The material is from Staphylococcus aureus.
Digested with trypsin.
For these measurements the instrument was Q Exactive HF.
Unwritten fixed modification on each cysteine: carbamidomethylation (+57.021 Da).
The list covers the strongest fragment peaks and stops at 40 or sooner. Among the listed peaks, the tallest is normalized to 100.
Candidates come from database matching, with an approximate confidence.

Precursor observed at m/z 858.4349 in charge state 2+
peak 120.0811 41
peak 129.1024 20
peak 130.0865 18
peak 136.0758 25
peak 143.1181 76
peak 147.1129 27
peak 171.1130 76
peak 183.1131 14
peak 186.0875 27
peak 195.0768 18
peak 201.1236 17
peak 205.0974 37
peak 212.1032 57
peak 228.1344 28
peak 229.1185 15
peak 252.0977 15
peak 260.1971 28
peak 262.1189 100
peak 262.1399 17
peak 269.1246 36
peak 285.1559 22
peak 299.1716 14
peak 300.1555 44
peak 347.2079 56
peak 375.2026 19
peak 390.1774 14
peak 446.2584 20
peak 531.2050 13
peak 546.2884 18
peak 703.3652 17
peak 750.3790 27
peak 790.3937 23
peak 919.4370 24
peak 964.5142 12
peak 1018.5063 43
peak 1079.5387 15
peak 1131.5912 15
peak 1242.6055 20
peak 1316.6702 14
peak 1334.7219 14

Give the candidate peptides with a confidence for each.
FGGLVYDTLGFNAVDK
Est. probability: 99%

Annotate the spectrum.
120.08 -> imm(F), 129.10 -> y1-H2O, 130.09 -> y1-NH3, 136.08 -> imm(Y), 147.11 -> y1, 205.10 -> b2, 228.13 -> internal-GGL, 262.12 -> b3, 262.14 -> y2, 285.16 -> internal-NAV, 347.21 -> a4, 375.20 -> b4, 390.18 -> internal-GFNA, 546.29 -> y5, 750.38 -> y7, 964.51 -> y9, 1079.54 -> y10, 1242.61 -> y11
Further peaks fit a co-eluting peptide: GLEVGQIVESGAEADIK (2+, m/z 857.95): 171.11 -> b2, 260.20 -> y2, 300.16 -> b3, 446.26 -> y4, 703.37 -> y7, 790.39 -> y8, 919.44 -> y9, 1018.51 -> y10, 1131.59 -> y11, 1316.67 -> y13